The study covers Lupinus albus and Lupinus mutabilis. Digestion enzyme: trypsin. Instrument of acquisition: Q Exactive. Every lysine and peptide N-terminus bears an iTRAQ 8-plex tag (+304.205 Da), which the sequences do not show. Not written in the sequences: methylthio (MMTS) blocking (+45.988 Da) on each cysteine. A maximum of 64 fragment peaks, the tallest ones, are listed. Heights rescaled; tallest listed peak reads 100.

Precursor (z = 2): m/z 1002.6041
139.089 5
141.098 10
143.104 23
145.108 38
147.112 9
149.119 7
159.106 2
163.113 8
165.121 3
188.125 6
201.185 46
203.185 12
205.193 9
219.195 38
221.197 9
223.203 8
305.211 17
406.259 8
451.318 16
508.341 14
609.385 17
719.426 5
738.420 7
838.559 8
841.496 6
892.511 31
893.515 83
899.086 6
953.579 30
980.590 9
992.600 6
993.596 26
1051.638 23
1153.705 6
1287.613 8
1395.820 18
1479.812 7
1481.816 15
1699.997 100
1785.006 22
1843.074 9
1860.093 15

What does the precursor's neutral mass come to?
Subtract 1.00728 from the m/z and multiply the result by 2: 2003.194 Da.

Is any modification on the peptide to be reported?
No, there is none to report.

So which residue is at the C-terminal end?
K (lysine).

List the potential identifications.
1. TKDVTLETGK | 0.99

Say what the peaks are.
305.211 -> intact tag; 406.259 -> b1; 451.318 -> y1; 508.341 -> y2; 609.385 -> y3; 738.420 -> y4; 838.559 -> b2; 953.579 -> b3; 993.596 -> parent-H2O^2; 1051.638 -> y7; 1153.705 -> b5; 1395.820 -> b7

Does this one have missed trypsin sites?
Total missed: 1 (after K2).